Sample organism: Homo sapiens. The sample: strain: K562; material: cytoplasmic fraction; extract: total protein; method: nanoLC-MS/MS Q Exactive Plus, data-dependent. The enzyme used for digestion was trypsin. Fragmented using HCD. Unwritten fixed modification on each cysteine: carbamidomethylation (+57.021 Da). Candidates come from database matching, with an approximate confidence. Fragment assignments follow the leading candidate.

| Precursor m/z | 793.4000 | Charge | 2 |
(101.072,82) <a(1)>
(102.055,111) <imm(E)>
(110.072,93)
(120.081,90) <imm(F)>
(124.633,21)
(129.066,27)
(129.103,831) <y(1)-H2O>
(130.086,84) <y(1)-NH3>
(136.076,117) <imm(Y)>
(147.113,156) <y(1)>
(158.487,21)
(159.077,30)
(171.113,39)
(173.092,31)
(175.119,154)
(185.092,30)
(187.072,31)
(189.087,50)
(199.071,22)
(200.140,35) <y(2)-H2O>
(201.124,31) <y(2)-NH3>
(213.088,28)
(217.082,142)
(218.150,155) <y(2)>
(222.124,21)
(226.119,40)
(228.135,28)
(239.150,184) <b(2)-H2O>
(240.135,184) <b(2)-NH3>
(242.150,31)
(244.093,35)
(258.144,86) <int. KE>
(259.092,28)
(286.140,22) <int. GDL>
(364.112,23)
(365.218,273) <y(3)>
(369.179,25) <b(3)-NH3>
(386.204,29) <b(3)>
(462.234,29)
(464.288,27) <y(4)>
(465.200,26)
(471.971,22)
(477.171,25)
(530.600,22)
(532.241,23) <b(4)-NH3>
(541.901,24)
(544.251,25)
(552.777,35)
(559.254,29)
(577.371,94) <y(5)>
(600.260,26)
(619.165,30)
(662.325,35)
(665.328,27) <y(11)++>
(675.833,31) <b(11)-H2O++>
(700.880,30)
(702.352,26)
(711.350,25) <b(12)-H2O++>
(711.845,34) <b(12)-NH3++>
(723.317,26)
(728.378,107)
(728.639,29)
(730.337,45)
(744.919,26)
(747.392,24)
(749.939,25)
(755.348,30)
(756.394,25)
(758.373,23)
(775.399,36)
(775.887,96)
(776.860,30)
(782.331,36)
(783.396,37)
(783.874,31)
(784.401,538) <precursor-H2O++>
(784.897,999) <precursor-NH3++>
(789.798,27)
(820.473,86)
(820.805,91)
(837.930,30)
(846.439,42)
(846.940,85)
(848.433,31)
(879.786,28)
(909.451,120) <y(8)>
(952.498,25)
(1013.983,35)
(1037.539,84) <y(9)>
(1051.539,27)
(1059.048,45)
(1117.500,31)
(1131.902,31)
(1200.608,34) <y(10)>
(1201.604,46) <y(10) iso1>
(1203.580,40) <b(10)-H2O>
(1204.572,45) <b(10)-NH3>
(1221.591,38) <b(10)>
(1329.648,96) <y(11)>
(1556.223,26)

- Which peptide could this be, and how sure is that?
  QKEYKCGDLVFAK (confidence 90%)

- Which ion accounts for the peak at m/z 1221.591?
  The identity of the m/z 1221.591 peak is b(10): the first 10 residues (QKEYKCGDLV), charge 1+.

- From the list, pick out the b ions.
  b3 and b10.